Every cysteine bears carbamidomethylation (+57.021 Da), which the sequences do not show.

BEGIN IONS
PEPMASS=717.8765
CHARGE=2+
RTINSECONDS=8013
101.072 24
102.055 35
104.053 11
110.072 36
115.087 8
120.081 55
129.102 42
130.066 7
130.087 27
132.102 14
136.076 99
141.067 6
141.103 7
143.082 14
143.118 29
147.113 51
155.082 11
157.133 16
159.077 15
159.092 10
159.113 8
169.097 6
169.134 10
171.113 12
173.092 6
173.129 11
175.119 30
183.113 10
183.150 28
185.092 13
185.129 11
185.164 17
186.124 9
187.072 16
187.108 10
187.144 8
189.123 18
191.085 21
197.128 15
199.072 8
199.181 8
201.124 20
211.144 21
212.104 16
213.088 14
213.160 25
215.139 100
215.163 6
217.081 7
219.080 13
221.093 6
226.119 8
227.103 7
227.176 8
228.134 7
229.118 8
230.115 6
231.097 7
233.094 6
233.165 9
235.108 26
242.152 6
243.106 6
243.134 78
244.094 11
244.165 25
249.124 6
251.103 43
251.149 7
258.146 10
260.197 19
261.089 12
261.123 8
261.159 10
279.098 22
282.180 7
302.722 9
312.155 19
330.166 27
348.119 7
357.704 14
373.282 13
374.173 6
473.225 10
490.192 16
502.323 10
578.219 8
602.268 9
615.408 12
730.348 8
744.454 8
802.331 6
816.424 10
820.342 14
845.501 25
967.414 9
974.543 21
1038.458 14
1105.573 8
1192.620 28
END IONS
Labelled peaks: 147.11 y1 +K | 260.20 y2 +L | 373.28 y3 +I | 502.32 y4 +E | 615.41 y5 +L | 744.45 y6 +E | 845.50 y7 +T | 974.54 y8 +E | 1105.57 y9 +M | 1192.62 y10 +S | 243.13 b2 +LE | 330.17 b3 +S | 820.34 b7 | 129.10 y1-H2O | 130.09 y1-NH3 | 312.16 b3-H2O | 802.33 b7-H2O | 215.14 a2 | 473.23 internal ETEL | 102.06 imm. E | 104.05 imm. M
Candidates: {"LESMETELEILK": 0.99}
Calculated mass: 1433.7323 Da
Bonds covered: 10 of 11
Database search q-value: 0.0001
Precursor neutral mass: 1433.738 Da

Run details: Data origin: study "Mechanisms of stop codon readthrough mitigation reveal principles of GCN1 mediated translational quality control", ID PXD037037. Species in the dataset: Caenorhabditis elegans and Homo sapiens. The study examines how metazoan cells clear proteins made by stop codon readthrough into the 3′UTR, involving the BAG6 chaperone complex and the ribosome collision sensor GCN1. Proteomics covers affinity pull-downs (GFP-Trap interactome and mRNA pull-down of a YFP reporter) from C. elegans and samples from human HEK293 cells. Digestion protease: trypsin. These are HCD spectra acquired on Q Exactive HF.